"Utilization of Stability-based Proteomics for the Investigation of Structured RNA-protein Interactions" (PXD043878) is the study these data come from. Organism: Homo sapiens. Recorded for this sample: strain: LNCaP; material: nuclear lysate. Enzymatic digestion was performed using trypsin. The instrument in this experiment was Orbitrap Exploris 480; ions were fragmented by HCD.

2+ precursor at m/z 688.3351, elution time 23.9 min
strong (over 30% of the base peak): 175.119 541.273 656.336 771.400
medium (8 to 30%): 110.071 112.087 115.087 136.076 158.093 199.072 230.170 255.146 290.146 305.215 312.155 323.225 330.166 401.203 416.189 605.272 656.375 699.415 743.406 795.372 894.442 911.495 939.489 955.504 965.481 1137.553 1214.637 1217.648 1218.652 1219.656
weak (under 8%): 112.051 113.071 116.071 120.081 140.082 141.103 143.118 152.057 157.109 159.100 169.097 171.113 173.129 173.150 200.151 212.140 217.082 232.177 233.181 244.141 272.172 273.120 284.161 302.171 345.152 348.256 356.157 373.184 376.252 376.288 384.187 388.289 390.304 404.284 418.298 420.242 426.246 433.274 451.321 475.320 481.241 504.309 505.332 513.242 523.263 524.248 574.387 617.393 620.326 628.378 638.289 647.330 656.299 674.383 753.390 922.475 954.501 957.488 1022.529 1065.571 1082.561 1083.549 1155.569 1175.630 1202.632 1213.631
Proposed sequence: [Acetyl]-SSLAVRDPAM[Oxidation]DR, 99%
Mods: acetylation on the N-terminus and oxidation on M10; Chemical formula: C55H94N18O21S; Precursor mass error: -0.4 ppm; Explained intensity: 55%; Protein: Cleavage stimulation factor subunit 2 tau variant (CSTF2T, Q9H0L4); Order not fixed by the main ion series: S1-S2, V5-R6, P8-A9
Peak identities: {"imm R-NH3": 112.09, "y1-H2O": 157.11, "y1-NH3": 158.09, "y1": 175.12, "b2-H2O": 199.07, "b2": 217.08, "y2-NH3": 273.12, "y2": 290.15, "a3": 302.17, "b3-H2O": 312.16, "b3": 330.17, "y3-CH4SO": 373.18, "b4": 401.20, "y5-CH4SO": 541.27, "y5": 605.27, "a6": 628.38, "y6-CH4SO": 656.30, "precursor-CH4SO²⁺": 656.34, "b6": 656.38, "a7": 743.41, "b7-H2O": 753.39, "b7": 771.40, "a9": 911.50, "b9": 939.49, "b10-CH4SO": 1022.53, "b11-CH4SO": 1137.55}